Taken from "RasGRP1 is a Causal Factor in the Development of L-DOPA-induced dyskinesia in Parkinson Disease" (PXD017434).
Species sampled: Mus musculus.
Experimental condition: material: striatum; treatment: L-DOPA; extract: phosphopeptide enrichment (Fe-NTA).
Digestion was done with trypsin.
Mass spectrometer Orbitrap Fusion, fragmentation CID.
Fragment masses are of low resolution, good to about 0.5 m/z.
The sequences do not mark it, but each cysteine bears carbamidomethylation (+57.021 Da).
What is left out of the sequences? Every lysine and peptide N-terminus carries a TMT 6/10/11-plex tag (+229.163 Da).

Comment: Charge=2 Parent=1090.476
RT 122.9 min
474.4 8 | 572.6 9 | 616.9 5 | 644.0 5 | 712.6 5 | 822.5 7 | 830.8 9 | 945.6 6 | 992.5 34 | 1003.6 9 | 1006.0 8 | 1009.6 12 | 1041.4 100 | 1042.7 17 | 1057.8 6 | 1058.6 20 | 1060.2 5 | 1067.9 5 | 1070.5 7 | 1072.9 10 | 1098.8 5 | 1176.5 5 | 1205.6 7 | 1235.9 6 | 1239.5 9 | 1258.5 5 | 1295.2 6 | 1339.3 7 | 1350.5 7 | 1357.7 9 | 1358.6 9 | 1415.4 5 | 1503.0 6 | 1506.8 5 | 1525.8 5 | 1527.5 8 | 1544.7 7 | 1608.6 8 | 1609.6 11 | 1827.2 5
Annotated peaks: y3 at 572.6, y5 at 830.8, y6 at 945.6, y11 at 1503.0, b10 at 1350.5, b12 at 1608.6, y7-NH3 at 1057.8, parent-H3PO4++ at 1041.4
Plausible peptides:
* GGS[Phospho]S[Phospho]GEELEDEEPVK (strong, 90%)
PTMs: phosphorylation on S3 and phosphorylation on S4; Molecular formula: C79[13C]8H142N18[15N]2O40P2; Theoretical neutral mass: 2178.9377 Da; Cleavages seen: 4 of 14; Source protein: Hepatoma-derived growth factor-related protein 2 (Hdgfl2, Q3UMU9); Location: 364-378; Observed mass: 2178.937 Da; Order not shown by the fragments: G1-S4, G5-E9, P13-K15